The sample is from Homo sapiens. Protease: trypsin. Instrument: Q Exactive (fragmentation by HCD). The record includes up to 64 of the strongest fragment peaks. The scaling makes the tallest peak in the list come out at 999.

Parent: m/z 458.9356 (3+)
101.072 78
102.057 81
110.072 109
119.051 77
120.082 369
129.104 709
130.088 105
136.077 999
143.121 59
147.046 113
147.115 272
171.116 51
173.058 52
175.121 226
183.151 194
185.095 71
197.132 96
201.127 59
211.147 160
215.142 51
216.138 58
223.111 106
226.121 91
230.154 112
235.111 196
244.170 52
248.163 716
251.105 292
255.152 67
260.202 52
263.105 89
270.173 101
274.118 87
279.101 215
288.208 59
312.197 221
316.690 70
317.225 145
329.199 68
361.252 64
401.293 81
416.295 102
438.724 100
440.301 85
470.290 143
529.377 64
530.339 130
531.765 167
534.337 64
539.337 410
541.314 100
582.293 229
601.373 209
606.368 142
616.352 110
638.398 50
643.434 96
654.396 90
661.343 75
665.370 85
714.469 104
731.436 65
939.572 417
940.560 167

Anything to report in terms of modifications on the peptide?
No modifications to list.

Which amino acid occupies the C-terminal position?
Arginine, R.

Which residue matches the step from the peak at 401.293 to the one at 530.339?
A gap of 129.046 fits glutamate (E), residue mass 129.043.

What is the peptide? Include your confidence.
YGSKPQIAEIIR
ID confidence: very strong

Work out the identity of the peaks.
175.121 = y1, 288.208 = y2, 401.293 = y3, 530.339 = y4, 601.373 = y5, 714.469 = y6, 939.572 = y8, 470.290 = y8(2+), 534.337 = y9(2+), 606.368 = y11(2+), 661.343 = b6, 101.072 = imm Q, 102.057 = imm E, 136.077 = imm Y

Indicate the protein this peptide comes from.
Pumilio homolog 3 (PUM3, Q15397), residues 225 to 236.

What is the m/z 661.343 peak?
Peak m/z 661.343 -> b6: the first 6 residues (YGSKPQ), charge 1+.

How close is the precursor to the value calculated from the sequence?
The mass error is +13.3 ppm, as the calculated m/z is 458.9295.

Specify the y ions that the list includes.
y1, y2, y3, y4, y5, y6, y8, y9 and y11.